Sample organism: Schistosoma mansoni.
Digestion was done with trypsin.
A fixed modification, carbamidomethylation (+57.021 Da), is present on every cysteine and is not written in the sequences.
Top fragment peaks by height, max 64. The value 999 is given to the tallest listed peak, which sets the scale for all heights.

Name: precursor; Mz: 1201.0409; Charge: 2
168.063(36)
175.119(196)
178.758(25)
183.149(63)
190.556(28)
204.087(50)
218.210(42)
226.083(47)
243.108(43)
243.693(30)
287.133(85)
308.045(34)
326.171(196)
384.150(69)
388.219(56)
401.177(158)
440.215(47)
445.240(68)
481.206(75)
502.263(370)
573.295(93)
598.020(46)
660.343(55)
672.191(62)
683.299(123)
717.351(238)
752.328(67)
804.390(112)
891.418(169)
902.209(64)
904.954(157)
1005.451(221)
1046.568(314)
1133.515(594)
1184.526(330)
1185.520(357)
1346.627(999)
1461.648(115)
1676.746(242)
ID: TGQNPIDGGTNGGVGANSSGSAGGGPSK, high, 90%
Modified residues: none
Formula: C94H153N33O41
Calculated monoisotopic mass: 2400.0902 Da
Intensity explained: 60%
Bond coverage: 13 of 27
Order not fixed by the main ion series: T1-Q3, P5-N11, G12-V14, G15-A16, G25-K28
Annotation: 243.11 = int QN, 287.13 = b3, 326.17 = int PID, 384.15 = b4-NH3, 388.22 = y4, 401.18 = b4, 440.22 = int NPID, 445.24 = y5, 481.21 = b5-NH3, 502.26 = y6, 573.30 = y7, 660.34 = y8, 717.35 = y9, 804.39 = y10, 891.42 = y11, 1005.45 = y12, 1133.52 = y14, 1346.63 = y17